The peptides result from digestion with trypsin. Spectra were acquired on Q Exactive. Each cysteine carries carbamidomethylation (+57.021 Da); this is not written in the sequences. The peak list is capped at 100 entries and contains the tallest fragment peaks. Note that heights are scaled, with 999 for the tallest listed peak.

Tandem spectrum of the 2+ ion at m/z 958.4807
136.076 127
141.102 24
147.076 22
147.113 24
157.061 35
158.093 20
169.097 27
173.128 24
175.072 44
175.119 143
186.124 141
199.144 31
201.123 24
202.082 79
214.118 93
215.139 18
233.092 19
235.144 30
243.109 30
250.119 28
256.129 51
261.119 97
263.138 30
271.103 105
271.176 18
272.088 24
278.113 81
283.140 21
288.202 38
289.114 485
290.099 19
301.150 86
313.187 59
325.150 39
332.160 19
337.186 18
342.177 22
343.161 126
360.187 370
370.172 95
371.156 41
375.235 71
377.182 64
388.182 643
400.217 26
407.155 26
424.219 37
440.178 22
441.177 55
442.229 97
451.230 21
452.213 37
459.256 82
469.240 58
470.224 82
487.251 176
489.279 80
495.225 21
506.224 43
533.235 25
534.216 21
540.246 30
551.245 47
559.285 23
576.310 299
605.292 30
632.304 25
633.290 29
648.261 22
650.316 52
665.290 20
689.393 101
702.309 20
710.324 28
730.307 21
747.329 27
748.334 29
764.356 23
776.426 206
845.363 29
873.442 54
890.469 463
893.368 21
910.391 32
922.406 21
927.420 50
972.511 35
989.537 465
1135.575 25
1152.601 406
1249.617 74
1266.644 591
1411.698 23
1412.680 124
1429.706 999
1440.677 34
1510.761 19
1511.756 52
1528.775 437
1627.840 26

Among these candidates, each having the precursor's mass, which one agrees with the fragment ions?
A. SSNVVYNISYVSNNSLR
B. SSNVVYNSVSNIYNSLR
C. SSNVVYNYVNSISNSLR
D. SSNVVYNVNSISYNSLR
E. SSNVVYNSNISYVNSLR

The peptide is SSNVVYNYVNSISNSLR (C). The b and y ion matches total 15 for A, 15 for B, 21 for C, 15 for D and 15 for E.

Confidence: firm
Peak identities: 136.08 (immonium Y), 147.08 (a2), 157.06 (b2-H2O), 158.09 (y1-NH3), 173.13 (internal SI-CO), 175.07 (b2), 175.12 (y1), 186.12 (internal NV-CO), 199.14 (internal VV), 201.12 (internal SI), 202.08 (internal SN), 214.12 (internal NV), 235.14 (internal VY-CO), 250.12 (internal YN-CO), 261.12 (a3), 263.14 (internal VY), 271.10 (b3-H2O), 271.18 (y2-NH3), 272.09 (b3-NH3), 278.11 (internal YN), 283.14 (internal SNV-H2O), 288.20 (y2), 289.11 (b3), 301.15 (internal SNV), 313.19 (internal NVV), 360.19 (a4), 370.17 (b4-H2O), 371.16 (b4-NH3), 375.24 (y3), 377.18 (internal VYN), 388.18 (b4), 400.22 (internal SNVV), 441.18 (internal YNY), 459.26 (a5), 469.24 (b5-H2O), 470.22 (b5-NH3), 487.25 (b5), 489.28 (y4), 540.25 (internal VYNY), 559.29 (y5-NH3), 576.31 (y5), 632.30 (b6-H2O), 633.29 (b6-NH3), 650.32 (b6), 689.39 (y6), 747.33 (b7-NH3), 764.36 (b7), 776.43 (y7), 873.44 (y8-NH3), 890.47 (y8), 910.39 (b8-NH3), 927.42 (b8), 972.51 (y9-NH3), 989.54 (y9), 1135.58 (y10-NH3), 1152.60 (y10), 1249.62 (y11-NH3), 1266.64 (y11), 1411.70 (y12-H2O), 1412.68 (y12-NH3), 1429.71 (y12), 1510.76 (y13-H2O), 1511.76 (y13-NH3), 1528.78 (y13), 1627.84 (y14)